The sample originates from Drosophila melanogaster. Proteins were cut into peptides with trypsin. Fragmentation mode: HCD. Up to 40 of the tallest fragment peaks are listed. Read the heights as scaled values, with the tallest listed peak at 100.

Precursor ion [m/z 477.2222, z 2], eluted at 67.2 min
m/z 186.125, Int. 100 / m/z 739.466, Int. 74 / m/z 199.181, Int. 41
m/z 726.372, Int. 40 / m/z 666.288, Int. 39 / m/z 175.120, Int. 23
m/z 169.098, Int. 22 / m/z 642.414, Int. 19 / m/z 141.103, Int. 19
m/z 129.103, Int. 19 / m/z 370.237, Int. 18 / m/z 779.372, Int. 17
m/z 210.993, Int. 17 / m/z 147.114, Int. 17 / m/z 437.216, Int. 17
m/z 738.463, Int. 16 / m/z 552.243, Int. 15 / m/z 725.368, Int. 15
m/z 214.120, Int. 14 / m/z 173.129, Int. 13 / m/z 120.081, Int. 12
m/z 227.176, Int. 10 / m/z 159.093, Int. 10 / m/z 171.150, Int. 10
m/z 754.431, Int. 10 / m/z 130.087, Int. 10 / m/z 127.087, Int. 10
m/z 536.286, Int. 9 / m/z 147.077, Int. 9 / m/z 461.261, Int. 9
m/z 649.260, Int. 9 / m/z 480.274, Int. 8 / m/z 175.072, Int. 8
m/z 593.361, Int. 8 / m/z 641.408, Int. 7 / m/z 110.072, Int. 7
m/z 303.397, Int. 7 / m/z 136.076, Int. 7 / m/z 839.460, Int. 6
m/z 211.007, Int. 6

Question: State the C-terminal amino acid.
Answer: R, arginine.

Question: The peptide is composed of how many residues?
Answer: Number of residues: 8.

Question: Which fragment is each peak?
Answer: imm F (120.081) | a2+ (147.077) | b2+ (175.072) | y1+ (175.120) | y3+ (437.216) | y4+ (552.243) | y5-NH3+ (649.260) | y5+ (666.288) | y6+ (779.372)

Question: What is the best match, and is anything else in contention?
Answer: {"SSLNDFDR": "near certain, 99%"}

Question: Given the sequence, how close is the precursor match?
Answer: Calculated m/z 477.2198 implies an error of +5.1 ppm.

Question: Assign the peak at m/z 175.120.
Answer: The signal at m/z 175.120 corresponds to y1+, namely the last residue (R), charge 1+.